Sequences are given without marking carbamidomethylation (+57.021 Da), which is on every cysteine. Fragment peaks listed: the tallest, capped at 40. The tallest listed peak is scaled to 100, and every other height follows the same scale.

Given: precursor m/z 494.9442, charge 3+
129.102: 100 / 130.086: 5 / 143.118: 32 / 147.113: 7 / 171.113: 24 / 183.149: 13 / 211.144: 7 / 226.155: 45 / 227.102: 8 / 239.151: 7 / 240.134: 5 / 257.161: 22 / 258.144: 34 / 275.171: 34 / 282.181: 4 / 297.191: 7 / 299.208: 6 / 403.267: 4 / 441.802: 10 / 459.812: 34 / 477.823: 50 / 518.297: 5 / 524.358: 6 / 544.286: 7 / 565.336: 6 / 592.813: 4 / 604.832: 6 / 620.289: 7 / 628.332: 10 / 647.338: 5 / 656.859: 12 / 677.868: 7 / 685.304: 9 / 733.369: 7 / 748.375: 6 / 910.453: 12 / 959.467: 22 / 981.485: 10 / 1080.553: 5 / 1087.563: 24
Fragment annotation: y1 (147.11) | y2 (275.17) | y5 (620.29) | y6 (733.37) | y8 (959.47) | y9 (1087.56) | y9(2+) (544.29) | y10(2+) (592.81) | y11(2+) (628.33) | y12(2+) (677.87) | b3 (299.21) | b5 (524.36) | b11(2+) (604.83) | y1-18 (129.10) | y1-17 (130.09) | y2-18 (257.16) | y2-17 (258.14) | b2-17 (211.14) | b3-17 (282.18) | int APK (297.19) | int PKPEL (565.34) | int PELTED (685.30)
Peptide: KVAPKPELTEDQK
P(correct): 99%
Mods: none
Elemental formula: C65H111N17O22
Precursor error: +1.2 ppm
Matched intensity: 54%
Bonds covered: 9 of 12
Protein match: Centrin-1 (CETN1, Q12798)
Residues: 18-30
Organism: Homo sapiens
Measured neutral mass: 1481.811 Da

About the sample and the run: Organism: Homo sapiens. The enzyme used for digestion was trypsin. Fragmentation | HCD.